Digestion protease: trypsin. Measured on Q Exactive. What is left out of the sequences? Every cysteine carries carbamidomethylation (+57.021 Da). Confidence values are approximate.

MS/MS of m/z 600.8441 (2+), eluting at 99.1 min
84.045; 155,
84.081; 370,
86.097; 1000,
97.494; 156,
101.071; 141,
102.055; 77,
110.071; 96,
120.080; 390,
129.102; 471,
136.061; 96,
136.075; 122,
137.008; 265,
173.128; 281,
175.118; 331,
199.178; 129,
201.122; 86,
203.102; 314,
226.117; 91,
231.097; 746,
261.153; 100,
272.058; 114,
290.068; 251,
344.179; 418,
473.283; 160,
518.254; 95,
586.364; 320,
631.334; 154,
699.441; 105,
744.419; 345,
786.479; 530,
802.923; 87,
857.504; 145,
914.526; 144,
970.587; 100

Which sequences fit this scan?
1. TELILLEQNK [0.99]

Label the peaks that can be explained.
* 84.045 = E-H2O immonium
* 84.081 = K-NH3 immonium
* 86.097 = L/I immonium
* 101.071 = Q immonium
* 102.055 = E immonium
* 129.102 = y1-H2O
* 203.102 = a2
* 231.097 = b2
* 261.153 = y2
* 344.179 = b3
* 518.254 = y4
* 631.334 = y5
* 744.419 = y6
* 857.504 = y7
* 970.587 = y8

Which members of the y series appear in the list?
y2, y4, y5, y6, y7 and y8.

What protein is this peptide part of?
AHNAK nucleoprotein 2 (AHNAK2, A0A5F7ZVU6, Macaca mulatta), residues 5933 to 5942.